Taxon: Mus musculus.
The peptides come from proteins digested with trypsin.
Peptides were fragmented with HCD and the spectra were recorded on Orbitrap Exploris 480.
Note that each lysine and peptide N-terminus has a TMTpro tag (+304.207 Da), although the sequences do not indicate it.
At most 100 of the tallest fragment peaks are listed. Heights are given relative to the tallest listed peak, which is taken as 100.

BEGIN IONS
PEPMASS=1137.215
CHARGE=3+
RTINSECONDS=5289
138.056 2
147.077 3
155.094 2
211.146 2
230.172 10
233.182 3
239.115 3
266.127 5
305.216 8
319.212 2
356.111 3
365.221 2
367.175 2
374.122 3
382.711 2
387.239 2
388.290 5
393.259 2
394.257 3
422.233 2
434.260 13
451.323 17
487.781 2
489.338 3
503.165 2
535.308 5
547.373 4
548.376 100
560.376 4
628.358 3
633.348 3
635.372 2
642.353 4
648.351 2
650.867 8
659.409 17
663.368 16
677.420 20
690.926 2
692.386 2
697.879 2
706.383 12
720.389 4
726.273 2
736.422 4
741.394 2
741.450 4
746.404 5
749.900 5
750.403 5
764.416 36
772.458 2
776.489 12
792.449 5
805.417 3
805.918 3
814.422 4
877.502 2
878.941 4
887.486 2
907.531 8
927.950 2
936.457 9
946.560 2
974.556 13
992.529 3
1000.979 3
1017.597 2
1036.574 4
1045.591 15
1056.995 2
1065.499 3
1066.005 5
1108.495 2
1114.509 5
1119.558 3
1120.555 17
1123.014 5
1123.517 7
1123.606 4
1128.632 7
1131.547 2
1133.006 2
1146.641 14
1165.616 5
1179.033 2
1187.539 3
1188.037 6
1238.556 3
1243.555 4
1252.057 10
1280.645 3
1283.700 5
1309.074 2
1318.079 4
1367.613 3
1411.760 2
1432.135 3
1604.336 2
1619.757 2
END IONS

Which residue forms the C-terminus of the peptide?
Lysine [K].

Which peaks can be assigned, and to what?
- y1 +K, 451.323
- y2 +P, 548.376
- y3 +E, 677.420
- y4 +V, 776.489
- y5 +M, 907.531
- y6 +E, 1036.574
- y7 +E, 1165.616
- y8 +D, 1280.645
- b1 +E, 434.260
- b2 +T, 535.308
- b3 +Q, 663.368
- b4 +T, 764.416
- b6 +PL, 974.556
- b7 +A, 1045.591
- b8 +T, 1146.641
- b9 +H, 1283.700
- b9 2+, 642.353
- b10 +Q, 1411.760
- b10 2+, 706.383
- b11 2+ +S, 749.900
- b12 2+ +E, 814.422
- b13 2+ +E, 878.941
- b14 2+ +D, 936.457
- b15 2+ +E, 1000.979
- b16 2+ +E, 1065.499
- b17 2+ +D, 1123.014
- b18 2+ +E, 1187.539
- b19 2+ +E, 1252.057
- y3-H2O, 659.409
- b4-H2O, 746.404
- b8-H2O, 1128.632
- b9-H2O 2+, 633.348
- b12-H2O 2+, 805.417
- b14-NH3 2+, 927.950
- b16-NH3 2+, 1056.995
- b17-NH3 2+, 1114.509
- b18-NH3 2+, 1179.033
- b19-NH3 2+, 1243.555
- b20-NH3 2+, 1309.074
- a3, 635.372
- a4, 736.422
- a6, 946.560
- a7, 1017.597
- precursor-NH3 3+, 1131.547
- internal-PL, 211.146
- internal-TH, 239.115
- internal-HQ, 266.127
- internal-EED-H2O, 356.111
- internal-THQ, 367.175
- internal-EED, 374.122
- internal-EEDE, 503.165
- internal-PLATHQ, 648.351
- tag ion, 305.216
- b11 2+ isotope, 750.403
- b12-H2O 2+ isotope, 805.918
- b16 2+ isotope, 1066.005
- b17 2+ isotope, 1123.517
- b18 2+ isotope, 1188.037

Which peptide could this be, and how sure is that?
ETQTPLATHQSEEDEEDEEMVEPK, 0.99